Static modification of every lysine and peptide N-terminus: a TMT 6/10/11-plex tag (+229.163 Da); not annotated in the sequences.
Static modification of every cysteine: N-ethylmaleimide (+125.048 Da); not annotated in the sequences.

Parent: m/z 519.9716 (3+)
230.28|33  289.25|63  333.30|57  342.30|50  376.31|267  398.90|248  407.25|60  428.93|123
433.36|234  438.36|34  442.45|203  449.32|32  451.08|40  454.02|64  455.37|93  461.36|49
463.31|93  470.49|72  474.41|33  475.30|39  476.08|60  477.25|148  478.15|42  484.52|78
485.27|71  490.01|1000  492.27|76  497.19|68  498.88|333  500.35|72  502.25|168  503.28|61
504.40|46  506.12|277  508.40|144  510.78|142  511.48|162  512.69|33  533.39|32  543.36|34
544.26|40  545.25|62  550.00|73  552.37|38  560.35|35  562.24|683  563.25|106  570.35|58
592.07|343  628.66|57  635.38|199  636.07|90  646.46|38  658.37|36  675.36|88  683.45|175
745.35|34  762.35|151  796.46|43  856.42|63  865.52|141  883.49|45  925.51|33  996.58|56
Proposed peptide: GPVSLLSLWSNR, probability 0.99
Modifications: only the fixed ones | Calculated monoisotopic mass: 1556.8878 Da | Precursor error: +3.3 ppm | Cleavages seen: 7 of 11 | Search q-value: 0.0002 | Taxon: Mus musculus | Precursor neutral mass: 1556.893 Da | Stretches of unproven order: G1-S4, N11-R12
Matched peaks: y2 (289.25) | y3 (376.31) | b6++ (398.90) | b7-H2O++ (433.36) | y7++ (438.36) | b7++ (442.45) | a3 (455.37) | b8-H2O++ (490.01) | b8++ (498.88) | y4-H2O (544.26) | y4-NH3 (545.25) | b4-H2O (552.37) | y4 (562.24) | y4 M+1 (563.25) | b4 (570.35) | b9++ (592.07) | b10++ (635.38) | y5-NH3 (658.37) | y5 (675.36) | b5 (683.45) | y6-NH3 (745.35) | y6 (762.35) | b6 (796.46) | b7-H2O (865.52) | b7 (883.49) | b8 (996.58)

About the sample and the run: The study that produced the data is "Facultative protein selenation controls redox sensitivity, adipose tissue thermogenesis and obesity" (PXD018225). The origin of the sample is Mus musculus. Digestion of the proteins employed trypsin. Tandem mass spectra were obtained on LTQ Orbitrap Velos by means of CID fragmentation. The fragment scans are low resolution (about ±0.5 m/z).